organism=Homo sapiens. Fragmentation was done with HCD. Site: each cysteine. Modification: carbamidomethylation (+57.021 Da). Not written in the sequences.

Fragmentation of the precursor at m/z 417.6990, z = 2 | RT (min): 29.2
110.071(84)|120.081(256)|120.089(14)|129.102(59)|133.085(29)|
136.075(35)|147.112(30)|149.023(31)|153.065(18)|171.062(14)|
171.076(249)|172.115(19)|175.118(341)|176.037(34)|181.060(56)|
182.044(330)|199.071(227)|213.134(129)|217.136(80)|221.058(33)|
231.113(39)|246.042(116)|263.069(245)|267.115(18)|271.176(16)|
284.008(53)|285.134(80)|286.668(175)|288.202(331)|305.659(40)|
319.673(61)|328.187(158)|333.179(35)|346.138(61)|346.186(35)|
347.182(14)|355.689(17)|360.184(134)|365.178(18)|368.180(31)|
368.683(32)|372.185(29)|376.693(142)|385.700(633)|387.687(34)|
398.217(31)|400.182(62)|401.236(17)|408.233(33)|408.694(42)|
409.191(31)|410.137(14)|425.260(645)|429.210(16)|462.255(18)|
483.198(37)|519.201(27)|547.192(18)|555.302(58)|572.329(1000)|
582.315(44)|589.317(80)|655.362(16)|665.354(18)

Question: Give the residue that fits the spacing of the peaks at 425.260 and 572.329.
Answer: The gap comes to 147.069. The residue that fits is phenylalanine (F), residue mass 147.068.

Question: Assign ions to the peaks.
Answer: 175.118 = y1; 288.202 = y2; 425.260 = y3; 572.329 = y4; 286.668 = y4^2+; 360.184 = y5^2+; 263.069 = b2; 410.137 = b3; 547.192 = b4; 271.176 = y2-NH3; 408.233 = y3-NH3; 555.302 = y4-NH3; 655.362 = y5-CH4SO; 328.187 = y5-CH4SO^2+; 199.071 = b2-CH4SO; 346.138 = b3-CH4SO; 483.198 = b4-CH4SO; 519.201 = a4; 385.700 = parent-CH4SO^2+; 408.694 = parent-H2O^2+; 285.134 = int(FH); 398.217 = int(FHL); 110.071 = immonium H; 120.081 = immonium F

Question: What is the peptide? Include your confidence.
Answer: DM(ox)FHLR
Conf.: 0.99

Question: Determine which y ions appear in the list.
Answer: y1, y2, y3, y4 and y5.

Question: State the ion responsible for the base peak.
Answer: The signal at m/z 572.329 corresponds to y4, namely the last 4 residues (FHLR), charge 1+.